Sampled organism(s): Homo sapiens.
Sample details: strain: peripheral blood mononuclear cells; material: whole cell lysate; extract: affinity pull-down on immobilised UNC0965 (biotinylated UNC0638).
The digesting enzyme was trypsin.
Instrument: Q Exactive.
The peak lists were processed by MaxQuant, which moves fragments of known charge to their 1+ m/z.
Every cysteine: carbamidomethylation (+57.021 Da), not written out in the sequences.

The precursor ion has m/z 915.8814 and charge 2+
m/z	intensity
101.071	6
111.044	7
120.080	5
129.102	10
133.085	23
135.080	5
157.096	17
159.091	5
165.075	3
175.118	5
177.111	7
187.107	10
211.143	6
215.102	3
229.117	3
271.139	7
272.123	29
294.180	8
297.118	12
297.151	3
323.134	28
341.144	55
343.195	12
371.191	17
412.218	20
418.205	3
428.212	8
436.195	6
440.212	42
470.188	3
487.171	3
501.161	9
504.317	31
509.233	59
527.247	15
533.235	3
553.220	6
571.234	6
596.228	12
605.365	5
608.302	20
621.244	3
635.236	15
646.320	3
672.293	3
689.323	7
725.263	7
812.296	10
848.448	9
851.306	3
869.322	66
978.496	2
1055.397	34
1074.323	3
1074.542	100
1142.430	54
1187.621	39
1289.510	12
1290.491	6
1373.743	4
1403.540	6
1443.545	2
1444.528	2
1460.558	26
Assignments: 120.080 = immonium F, 129.102 = a1+, 157.096 = b1+, 159.091 = immonium W, 175.118 = y1+, 271.139 = int(VGN), 272.123 = b2+, 343.195 = a3+, 371.191 = b3+, 418.205 = int(VGNF), 428.212 = b4+, 436.195 = y3+, 596.228 = y4+, 672.293 = b6-NH3+, 689.323 = b6+, 725.263 = y5+, 812.296 = y6+, 851.306 = y7-H2O+, 869.322 = y7+, 1055.397 = y8+, 1142.430 = y9+, 1403.540 = y11+, 1443.545 = y12-NH3+, 1460.558 = y12+
Possible peptides:
  (+43.01)-LDVGNFSWGSECCTR | high
PTMs: carbamylation on the N-terminus
Cleavages seen: 12 of 14
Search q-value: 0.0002
From protein: Small ribosomal subunit protein eS8 (RPS8, P62241)
Protein's organism: Homo sapiens
Neutral mass: 1829.748 Da
Order taken from the database: N5-F6, C13-T14